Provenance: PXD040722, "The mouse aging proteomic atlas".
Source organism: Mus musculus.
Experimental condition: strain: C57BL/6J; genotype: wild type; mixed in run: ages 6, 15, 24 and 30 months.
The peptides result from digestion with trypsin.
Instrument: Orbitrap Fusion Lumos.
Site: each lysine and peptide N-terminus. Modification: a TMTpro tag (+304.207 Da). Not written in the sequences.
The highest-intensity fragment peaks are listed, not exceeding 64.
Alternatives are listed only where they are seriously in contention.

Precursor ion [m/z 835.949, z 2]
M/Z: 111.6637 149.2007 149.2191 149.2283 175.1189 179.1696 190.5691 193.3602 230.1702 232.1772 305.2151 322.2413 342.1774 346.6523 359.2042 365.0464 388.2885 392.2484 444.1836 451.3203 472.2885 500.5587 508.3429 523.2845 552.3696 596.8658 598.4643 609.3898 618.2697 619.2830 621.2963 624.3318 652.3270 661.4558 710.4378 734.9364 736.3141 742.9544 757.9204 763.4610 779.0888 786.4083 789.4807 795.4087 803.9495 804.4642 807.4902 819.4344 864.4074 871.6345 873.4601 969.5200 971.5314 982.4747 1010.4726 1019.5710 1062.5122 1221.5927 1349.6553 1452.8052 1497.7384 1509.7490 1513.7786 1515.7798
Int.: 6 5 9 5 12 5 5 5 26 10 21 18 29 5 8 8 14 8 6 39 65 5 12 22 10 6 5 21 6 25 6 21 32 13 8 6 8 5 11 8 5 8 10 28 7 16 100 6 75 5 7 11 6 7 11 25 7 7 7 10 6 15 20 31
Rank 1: W[Dioxidation]EPDPTGTK
Confidence in the match: 90%
Modifications: dioxidation on W1
Formula: C62[13C]14H117N13[15N]4O24
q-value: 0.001
Residues the ladder does not order: P3-D4
Peak assignments:
  451.3203 y1
  552.3696 y2
  609.3898 y3
  710.4378 y4
  807.4902 y5
  1019.5710 y7
  523.2845 b1
  652.3270 b2
  864.4074 b4
  1062.5122 b6
  789.4807 y5-H2O
  624.3318 a2
  305.2151 intact tag